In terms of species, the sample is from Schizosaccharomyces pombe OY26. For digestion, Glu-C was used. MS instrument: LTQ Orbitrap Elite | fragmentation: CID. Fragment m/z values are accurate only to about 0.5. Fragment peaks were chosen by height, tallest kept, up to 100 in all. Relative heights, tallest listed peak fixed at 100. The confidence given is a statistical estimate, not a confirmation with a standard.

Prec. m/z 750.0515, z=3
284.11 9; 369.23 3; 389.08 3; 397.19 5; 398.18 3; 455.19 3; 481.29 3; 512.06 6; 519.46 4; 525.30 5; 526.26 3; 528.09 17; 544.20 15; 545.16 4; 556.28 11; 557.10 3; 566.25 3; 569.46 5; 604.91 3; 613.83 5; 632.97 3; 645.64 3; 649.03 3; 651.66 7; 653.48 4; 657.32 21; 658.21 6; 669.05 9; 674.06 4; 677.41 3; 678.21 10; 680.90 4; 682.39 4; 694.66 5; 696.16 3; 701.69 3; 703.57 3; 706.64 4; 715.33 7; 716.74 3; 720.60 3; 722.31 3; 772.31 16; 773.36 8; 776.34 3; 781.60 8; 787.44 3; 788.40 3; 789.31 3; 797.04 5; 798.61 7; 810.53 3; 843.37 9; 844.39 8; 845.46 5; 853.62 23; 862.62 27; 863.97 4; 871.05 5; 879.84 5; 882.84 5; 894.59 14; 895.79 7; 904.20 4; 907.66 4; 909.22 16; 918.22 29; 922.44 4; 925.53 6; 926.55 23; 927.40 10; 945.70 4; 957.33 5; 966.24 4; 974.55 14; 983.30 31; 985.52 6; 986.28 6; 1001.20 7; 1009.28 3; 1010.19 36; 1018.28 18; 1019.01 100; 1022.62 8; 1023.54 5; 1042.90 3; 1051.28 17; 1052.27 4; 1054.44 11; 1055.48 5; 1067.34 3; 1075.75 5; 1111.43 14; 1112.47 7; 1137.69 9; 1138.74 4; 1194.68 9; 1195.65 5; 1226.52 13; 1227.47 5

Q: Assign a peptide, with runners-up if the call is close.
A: VLALQKQLQDGPNADIHQME
Confidence in the match: 0.99

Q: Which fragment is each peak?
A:
544.20,y4
657.32,y5 +I
772.31,y6 +D
843.37,y7 +A
957.33,y8 +N
1054.44,y9 +P
1111.43,y10 +G
556.28,y10(2+)
1226.52,y11 +D
613.83,y11(2+)
678.21,y12(2+) +Q
862.62,y15(2+) +KQL
926.55,y16(2+) +Q
983.30,y17(2+) +L
284.11,b3 +VLA
397.19,b4 +L
525.30,b5 +Q
653.48,b6 +K
781.60,b7 +Q
894.59,b8 +L
1022.62,b9 +Q
1137.69,b10 +D
1194.68,b11 +G
985.52,b18(2+)
1051.28,b19(2+) +M
545.16,y4 isotope
658.21,y5 isotope
773.36,y6 isotope
1023.54,b9 isotope
1055.48,y9 isotope
1112.47,y10 isotope
1138.74,b10 isotope
1195.65,b11 isotope
1227.47,y11 isotope

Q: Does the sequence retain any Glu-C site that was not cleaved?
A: No missed cleavages.

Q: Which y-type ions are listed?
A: y4, y5, y6, y7, y8, y9, y10, y11, y12, y15, y16 and y17.

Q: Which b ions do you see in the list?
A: b3, b4, b5, b6, b7, b8, b9, b10, b11, b18 and b19.

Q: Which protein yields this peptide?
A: Putative endoplasmic reticulum metallopeptidase 1 (erm1, O94702), residues 92 to 111.